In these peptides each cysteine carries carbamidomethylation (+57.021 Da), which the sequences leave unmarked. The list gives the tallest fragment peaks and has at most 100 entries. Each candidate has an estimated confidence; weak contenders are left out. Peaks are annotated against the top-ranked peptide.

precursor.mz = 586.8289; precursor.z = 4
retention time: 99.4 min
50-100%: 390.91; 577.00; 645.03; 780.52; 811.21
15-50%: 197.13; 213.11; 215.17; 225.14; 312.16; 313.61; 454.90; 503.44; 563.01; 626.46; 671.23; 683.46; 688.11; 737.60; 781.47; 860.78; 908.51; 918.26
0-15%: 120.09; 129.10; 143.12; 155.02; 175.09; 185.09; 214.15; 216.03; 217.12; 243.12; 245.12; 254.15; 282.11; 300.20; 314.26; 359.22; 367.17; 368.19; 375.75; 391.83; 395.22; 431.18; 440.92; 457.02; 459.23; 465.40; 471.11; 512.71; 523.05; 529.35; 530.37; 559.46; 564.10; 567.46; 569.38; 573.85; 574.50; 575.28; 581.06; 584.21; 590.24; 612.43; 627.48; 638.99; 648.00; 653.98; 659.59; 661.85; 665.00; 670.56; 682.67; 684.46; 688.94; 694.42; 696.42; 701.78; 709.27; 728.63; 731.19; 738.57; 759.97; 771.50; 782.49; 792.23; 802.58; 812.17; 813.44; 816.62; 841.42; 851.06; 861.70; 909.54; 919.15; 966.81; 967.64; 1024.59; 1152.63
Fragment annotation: y1 at 175.09, y3 at 359.22, y5 at 529.35, y6 at 626.46, y7 at 683.46, y8 at 780.52, y8++ at 390.91, y10 at 1024.59, y12++ at 659.59, y13++ at 688.11, y14++ at 737.60, y15++ at 811.21, y16++ at 860.78, y17++ at 918.26, y18++ at 966.81, y18+++ at 645.03, b2 at 243.12, b3 at 300.20, b17++ at 908.51, b2-H2O at 225.14, b4-H2O at 395.22, a2 at 215.17, y6++ or b6++ at 313.61, imm F at 120.09, y5 isotope at 530.37, y6 isotope at 627.48, y7 isotope at 684.46, y8 isotope at 781.47
Call: ELGLPDVFVGRHPFPGPGLAIR - 0.99
PTMs: none
Calculated monoisotopic mass: 2343.2852 Da
Precursor mass error: +0.6 ppm
Backbone bonds with an ion: 16 of 21
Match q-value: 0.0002
Source protein: GMP synthase [glutamine-hydrolyzing] (guaA, A0A7Y7US27)
Neutral mass: 2343.286 Da

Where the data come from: Organisms in this study: Rhizobium sp. Leaf68 and Sphingomonas sp. Leaf257. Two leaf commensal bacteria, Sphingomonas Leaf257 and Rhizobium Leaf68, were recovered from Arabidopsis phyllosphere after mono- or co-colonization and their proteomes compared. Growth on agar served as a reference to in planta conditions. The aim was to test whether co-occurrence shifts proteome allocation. Protein cleavage by trypsin. The peptide ions were fragmented by HCD; the mass spectrometer was Orbitrap Fusion. Low-resolution MS/MS; allow 0.5 m/z on fragment masses.